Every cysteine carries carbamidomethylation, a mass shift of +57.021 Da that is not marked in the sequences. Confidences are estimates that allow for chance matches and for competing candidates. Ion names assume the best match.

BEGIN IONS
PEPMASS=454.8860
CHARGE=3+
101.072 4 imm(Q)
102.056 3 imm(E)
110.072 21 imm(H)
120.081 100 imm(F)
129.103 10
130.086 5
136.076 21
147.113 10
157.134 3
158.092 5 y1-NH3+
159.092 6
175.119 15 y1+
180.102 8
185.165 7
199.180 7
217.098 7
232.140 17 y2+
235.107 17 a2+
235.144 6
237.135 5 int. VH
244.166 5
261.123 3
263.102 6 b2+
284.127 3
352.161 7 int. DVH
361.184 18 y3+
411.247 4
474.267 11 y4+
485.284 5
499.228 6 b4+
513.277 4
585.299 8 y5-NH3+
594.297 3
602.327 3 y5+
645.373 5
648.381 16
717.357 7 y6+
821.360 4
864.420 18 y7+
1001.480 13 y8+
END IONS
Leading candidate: FDVHFDQLEGR
Conf.: 99%
Elemental formula: C61H87N17O19
Mass error: -0.2 ppm
Explained intensity: 66%
From protein: MYND-type domain-containing protein (Tb11.01.8400, Q381B9)
Residues: 119-129
Protein's organism: Trypanosoma brucei
Precursor neutral mass: 1361.636 Da

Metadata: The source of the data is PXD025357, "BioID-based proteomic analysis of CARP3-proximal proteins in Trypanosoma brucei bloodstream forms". The sample was obtained from Trypanosoma brucei. Sample details: material: cells; time: bloodstream form. Enzymatic digestion was performed using trypsin. Instrument = Q Exactive. Fragment peaks have been charge-reduced to 1+ wherever their charge could be determined.